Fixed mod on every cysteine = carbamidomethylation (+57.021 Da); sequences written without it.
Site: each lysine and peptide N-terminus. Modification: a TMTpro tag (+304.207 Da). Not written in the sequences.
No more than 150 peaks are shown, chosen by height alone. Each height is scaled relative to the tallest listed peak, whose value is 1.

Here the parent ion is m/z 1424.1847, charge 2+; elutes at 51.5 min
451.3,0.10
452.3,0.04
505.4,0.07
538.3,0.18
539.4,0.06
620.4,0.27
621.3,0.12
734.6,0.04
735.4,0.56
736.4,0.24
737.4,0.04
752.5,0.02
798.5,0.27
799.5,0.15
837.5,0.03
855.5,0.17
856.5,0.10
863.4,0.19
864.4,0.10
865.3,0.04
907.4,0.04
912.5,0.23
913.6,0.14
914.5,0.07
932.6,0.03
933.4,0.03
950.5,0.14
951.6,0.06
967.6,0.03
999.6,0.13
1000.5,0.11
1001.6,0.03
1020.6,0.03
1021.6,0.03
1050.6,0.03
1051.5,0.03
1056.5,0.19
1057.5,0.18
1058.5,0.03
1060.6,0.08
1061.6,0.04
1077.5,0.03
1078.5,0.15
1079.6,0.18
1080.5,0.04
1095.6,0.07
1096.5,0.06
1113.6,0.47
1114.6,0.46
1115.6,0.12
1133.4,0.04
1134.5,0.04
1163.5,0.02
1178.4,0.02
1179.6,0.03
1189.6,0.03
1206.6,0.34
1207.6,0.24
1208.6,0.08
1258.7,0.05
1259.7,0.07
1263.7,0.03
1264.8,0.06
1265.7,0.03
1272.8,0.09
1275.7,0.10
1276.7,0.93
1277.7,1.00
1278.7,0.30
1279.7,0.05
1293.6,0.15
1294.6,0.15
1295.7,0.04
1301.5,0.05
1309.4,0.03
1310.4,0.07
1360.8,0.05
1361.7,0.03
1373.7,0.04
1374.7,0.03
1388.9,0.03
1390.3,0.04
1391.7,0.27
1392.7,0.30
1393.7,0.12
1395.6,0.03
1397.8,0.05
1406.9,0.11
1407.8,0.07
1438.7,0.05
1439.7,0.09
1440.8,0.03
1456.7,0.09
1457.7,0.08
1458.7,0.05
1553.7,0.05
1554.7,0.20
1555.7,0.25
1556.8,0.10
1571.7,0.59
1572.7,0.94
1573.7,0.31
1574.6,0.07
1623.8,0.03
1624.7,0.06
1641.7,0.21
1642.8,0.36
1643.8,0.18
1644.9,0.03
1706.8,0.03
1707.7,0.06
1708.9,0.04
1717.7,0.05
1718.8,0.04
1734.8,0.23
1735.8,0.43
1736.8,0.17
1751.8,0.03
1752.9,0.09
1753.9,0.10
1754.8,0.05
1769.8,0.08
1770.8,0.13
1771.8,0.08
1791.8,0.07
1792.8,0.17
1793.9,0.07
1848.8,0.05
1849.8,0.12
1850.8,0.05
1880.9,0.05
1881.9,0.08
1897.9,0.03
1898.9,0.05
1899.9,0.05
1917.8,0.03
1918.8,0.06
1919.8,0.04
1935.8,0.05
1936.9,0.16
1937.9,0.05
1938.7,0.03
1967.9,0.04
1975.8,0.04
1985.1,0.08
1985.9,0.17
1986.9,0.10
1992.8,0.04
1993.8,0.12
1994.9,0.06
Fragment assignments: 451.3 y1, 538.3 y2, 798.5 y4, 855.5 y5, 912.5 y6, 999.6 y7, 1056.5 y8, 1113.6 y9, 1276.7 y10, 1391.7 y11, 1554.7 y12, 1641.7 y13, 1769.8 y14, 1897.9 y15, 505.4 b2, 620.4 b3, 735.4 b4, 863.4 b5, 950.5 b6, 1078.5 b7, 1206.6 b8, 1293.6 b9, 1456.7 b10, 1571.7 b11, 1734.8 b12, 1791.8 b13, 1848.8 b14, 1935.8 b15, 1992.8 b16, 837.5 y5-H2O, 1095.6 y9-H2O, 1258.7 y10-H2O, 1259.7 y10-NH3, 1373.7 y11-H2O, 1623.8 y13-H2O, 1751.8 y14-H2O, 1752.9 y14-NH3, 1880.9 y15-NH3, 932.6 b6-H2O, 1060.6 b7-H2O, 1189.6 b8-NH3, 1275.7 b9-H2O, 1438.7 b10-H2O, 1439.7 b10-NH3, 1553.7 b11-H2O, 1717.7 b12-NH3, 1917.8 b15-H2O, 1918.8 b15-NH3, 1975.8 b16-NH3, 1050.6 a7, 1706.8 a12, 452.3 y1 isotope, 539.4 y2 isotope, 621.3 b3 isotope, 736.4 b4 isotope, 799.5 y4 isotope, 856.5 y5 isotope, 864.4 b5 isotope, 913.6 y6 isotope, 951.6 b6 isotope, 1207.6 b8 isotope, 1294.6 b9 isotope, 1440.8 b10-NH3 isotope, 1457.7 b10 isotope, 1718.8 b12-NH3 isotope, 1753.9 y14-NH3 isotope, 1898.9 y15 isotope, 1919.8 b15-NH3 isotope
Rank 1: SIDDQSQQSYDYGGSGGPYSK (confidence 0.99)
Mods: only the fixed ones | Monoisotopic mass: 2846.3492 Da | Precursor mass error: +2.0 ppm | Matched intensity: 50% | From protein: Protein YIPF5 (YIPF5, Q969M3) | Protein's organism: Homo sapiens | Termini: one end was not made by the enzyme | Residues the ladder does not order: S1-I2, P18-Y19

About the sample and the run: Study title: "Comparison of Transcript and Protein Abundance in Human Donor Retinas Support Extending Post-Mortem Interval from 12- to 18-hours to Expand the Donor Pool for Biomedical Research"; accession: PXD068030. The sample under study is from Homo sapiens. Recorded for this sample: material: retina (macular punch inferior to fovea); mixed in multiplex: post-mortem interval 12 h and 18 h, 7 donors; fraction: high pH fraction 21% acetonitrile. Enzymatic digestion was performed using trypsin. Fragmentation: CID; instrument: Orbitrap Eclipse. Fragment masses are of low resolution, good to about 0.5 m/z.